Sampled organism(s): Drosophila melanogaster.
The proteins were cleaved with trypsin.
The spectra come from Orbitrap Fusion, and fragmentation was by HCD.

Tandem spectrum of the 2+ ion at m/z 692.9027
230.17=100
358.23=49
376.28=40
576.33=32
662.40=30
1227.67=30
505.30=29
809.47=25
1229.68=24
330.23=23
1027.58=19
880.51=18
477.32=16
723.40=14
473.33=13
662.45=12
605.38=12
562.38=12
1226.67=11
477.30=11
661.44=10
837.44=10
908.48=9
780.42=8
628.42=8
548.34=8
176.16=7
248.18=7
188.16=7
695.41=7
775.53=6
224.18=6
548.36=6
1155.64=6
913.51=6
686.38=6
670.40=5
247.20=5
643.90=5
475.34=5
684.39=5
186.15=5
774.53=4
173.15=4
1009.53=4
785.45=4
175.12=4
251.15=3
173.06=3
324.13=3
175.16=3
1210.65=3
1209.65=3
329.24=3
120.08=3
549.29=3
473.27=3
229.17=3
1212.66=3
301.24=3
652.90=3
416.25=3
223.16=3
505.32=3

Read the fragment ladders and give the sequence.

The precursor sits at m/z 692.9027 with charge 2+, so the neutral mass is 1383.791 Da.

y-ion ladder, read starting at the C-terminus, from H2O plus a proton (19.018):
y1 376.28: +357.26 = K(+229.16)
y2 477.32: +101.04 = T
y3 548.36: +71.04 = A
y4 605.38: +57.02 = G
y5 662.40: +57.02 = G
y6 809.47: +147.07 = F
y7 880.51: +71.04 = A
y8 1027.58: +147.07 = F
Last y -> MH+ (whole peptide): 357.22 = Q with the terminal +229.16

b series (read from the N-terminus; start 1.007, a proton):
b1 358.23: +357.22 = Q with the terminal +229.16
b2 505.30: +147.07 = F
b3 576.33: +71.03 = A
b4 723.40: +147.07 = F
b5 780.42: +57.02 = G
b6 837.44: +57.02 = G
b7 908.48: +71.04 = A
b8 1009.53: +101.05 = T
The whole peptide (MH+ - H2O) lies 357.26 above the last b ion, matching K(+229.16)

Match: (tmt)-QFAFGGATK(tmt), calculated mass 1383.792 Da.

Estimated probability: 99%
Assigned peaks: 230.17 = cleaved tag; 358.23 = b1; 376.28 = y1; 576.33 = b3; 662.40 = y5; 505.30 = b2; 809.47 = y6; 330.23 = a1; 1027.58 = y8; 880.51 = y7; 477.32 = y2; 723.40 = b4; 605.38 = y4; 477.30 = a2; 837.44 = b6; 908.48 = b7; 780.42 = b5; 548.34 = a3; 695.41 = a4; 548.36 = y3; 684.39 = precursor-NH3++; 1009.53 = b8; 120.08 = imm F